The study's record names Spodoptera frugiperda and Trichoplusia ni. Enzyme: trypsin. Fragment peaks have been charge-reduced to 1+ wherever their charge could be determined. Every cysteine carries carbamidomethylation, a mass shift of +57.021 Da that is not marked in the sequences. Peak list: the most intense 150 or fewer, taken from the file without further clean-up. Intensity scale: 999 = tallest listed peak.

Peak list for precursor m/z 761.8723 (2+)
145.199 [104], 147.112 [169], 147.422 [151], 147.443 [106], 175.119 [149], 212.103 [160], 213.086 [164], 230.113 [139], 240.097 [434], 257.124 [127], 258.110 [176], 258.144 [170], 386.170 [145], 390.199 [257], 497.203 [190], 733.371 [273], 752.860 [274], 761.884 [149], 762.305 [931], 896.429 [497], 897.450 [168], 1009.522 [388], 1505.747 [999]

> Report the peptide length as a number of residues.
The peptide is 12 residues long.

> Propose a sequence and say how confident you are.
1) QEQQLYETINEK, probability 0.99

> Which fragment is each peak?
147.112 is y1, 230.113 is a2, 240.097 is b2-H2O, 257.124 is internal QQ, 258.110 is b2, 258.144 is y2-H2O, 386.170 is b3, 390.199 is y3, 497.203 is b4-NH3, 733.371 is y6, 752.860 is precursor-H2O 2+, 896.429 is y7, 1009.522 is y8

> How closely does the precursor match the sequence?
Error -0.7 ppm vs. calculated m/z 761.8728.